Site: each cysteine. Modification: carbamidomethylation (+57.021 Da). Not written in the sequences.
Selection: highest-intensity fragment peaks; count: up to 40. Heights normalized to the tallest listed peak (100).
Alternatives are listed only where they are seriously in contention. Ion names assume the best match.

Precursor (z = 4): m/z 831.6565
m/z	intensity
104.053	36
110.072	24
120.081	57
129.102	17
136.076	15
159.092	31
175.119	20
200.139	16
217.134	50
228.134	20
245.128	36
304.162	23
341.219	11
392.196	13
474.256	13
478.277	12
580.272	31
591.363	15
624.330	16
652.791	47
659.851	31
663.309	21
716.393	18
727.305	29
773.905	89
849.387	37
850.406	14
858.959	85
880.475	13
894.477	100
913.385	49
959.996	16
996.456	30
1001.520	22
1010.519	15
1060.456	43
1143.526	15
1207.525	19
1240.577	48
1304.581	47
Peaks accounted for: 175.119 is y1 | 304.162 is y2 | 580.272 is y4 | 727.305 is y5 | 913.385 is y6 | 1060.456 is y7 | 1207.525 is y8 | 1304.581 is y9 | 652.791 is y9^2+ | 341.219 is b3 | 478.277 is b4 | 591.363 is b5 | 624.330 is b11^2+ | 659.851 is b12^2+ | 716.393 is b13^2+ | 773.905 is b14^2+ | 858.959 is b16^2+ | 894.477 is b17^2+ | 959.996 is b18^2+ | 1010.519 is b19^2+ | 663.309 is y5-CH4SO | 849.387 is y6-CH4SO | 996.456 is y7-CH4SO | 1143.526 is y8-CH4SO | 1240.577 is y9-CH4SO | 1001.520 is b19-H2O^2+ | 200.139 is int(LN-CO) | 217.134 is int(PF-CO) | 228.134 is int(LN) | 245.128 is int(PF) | 392.196 is int(PFF) | 104.053 is M immonium | 110.072 is H immonium | 120.081 is F immonium | 159.092 is W immonium
What it could be: {"ILNHIM[+15.9949]AVTTHALDIGAMTPFFWM[+15.9949]FEER": 0.99}
Precursor error: -0.3 ppm
Share of listed intensity explained: 94%
Backbone bonds with an ion: 18 of 27
Source protein: NADH dehydrogenase [ubiquinone] iron-sulfur protein 2, mitochondrial (Ndufs2, Q91WD5)
Protein positions: 180-207
Organism: Mus musculus

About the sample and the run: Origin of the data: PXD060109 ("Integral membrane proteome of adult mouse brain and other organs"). The sample was taken from Mus musculus. Experimental condition: genotype: wild type; material: heart; extract: integral membrane fraction (carbonate-extracted); time: adult. The protease used was trypsin.